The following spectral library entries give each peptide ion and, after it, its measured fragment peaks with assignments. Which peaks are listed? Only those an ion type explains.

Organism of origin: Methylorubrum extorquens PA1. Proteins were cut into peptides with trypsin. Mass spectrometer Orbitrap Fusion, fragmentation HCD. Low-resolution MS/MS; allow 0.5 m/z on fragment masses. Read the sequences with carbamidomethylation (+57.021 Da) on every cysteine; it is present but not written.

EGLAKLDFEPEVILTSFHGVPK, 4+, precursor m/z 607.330
120.2 445 Imm-F
227.1 430 y2-NH3
244.1 410 y2
326.1 149 y3-NH3
475.5 999 y13 3+
549.8 146 y10 2+
603.0 471 prec-H2O 4+
709.5 301 b7-H2O or y19 3+
712.8 353 y13 2+
985.4 309 y9
Posterior probability: 0.99

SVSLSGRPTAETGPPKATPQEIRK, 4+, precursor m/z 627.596
159.1 264 a2
187.1 72 b2
256.1 21 b3-H2O
416.2 24 y3
632.8 41 y11 2+
679.0 80 y19 3+
708.0 259 y20 3+
712.4 53 y13 2+
745.7 111 y21 3+
774.8 999 y22 3+ or b16-H2O 2+
942.5 21 y8
Posterior probability: 0.99

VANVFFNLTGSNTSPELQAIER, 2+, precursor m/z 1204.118
120.2 397 Imm-F
175.2 283 y1
285.2 999 b3
304.2 429 y2
384.4 368 b4
417.4 395 y3
531.4 473 b5
616.5 539 y5
617.6 260 y5 13C
661.4 391 b6-NH3
678.5 377 b6
729.6 365 y6
865.7 250 y16 2+
955.6 664 y8
1042.7 223 y9
1143.8 292 y10
1145.8 219 y21-H2O 2+
1239.7 242 y11-H2O
1401.8 264 y13
Posterior probability: 0.99

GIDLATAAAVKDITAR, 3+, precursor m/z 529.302
143.1 999 a2
171.1 231 b2
175.1 45 y1
286.2 285 b3
401.8 56 y7 2+
437.3 92 y8 2+
442.2 84 b10 2+
460.3 136 y4
472.9 126 y9 2+ or y14 3+
508.3 94 y10 2+
559.0 577 y11 2+
575.4 231 y5
594.5 619 y12 2+
642.4 65 b7
650.8 157 y13 2+
699.5 161 y14-H2O 2+
703.5 161 y6
704.5 43 y6 13C
708.5 901 y14 2+
802.6 216 y7
803.8 38 y7 13C
873.6 178 y8
874.5 90 y8 13C
944.7 220 y9
1015.8 111 y10
1016.6 70 y10 13C
1116.7 68 y11
1187.7 51 y12
Posterior probability: 0.99

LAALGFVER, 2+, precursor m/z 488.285
120.2 56 Imm-F
157.1 610 a2 or y1-H2O
175.1 167 y1
185.2 825 b2
256.1 514 b3
304.2 77 y2
403.3 146 y3
607.4 999 y5
608.3 144 y5 13C
720.5 429 y6
721.6 100 y6 13C
791.5 589 y7
792.6 189 y7 13C
862.5 201 y8
Posterior probability: 0.99

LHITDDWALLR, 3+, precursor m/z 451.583
159.1 943 Imm-W
175.1 474 y1
201.2 110 y3 2+
251.0 673 b2
271.2 152 y2-NH3
288.1 472 y2
364.2 358 b3
365.1 119 b3 13C
401.4 797 y3
402.3 258 y3 13C
445.9 218 prec-H2O 3+
472.4 999 y4
473.3 429 y4 13C
695.5 285 b6
696.4 130 b6 13C
Posterior probability: 0.99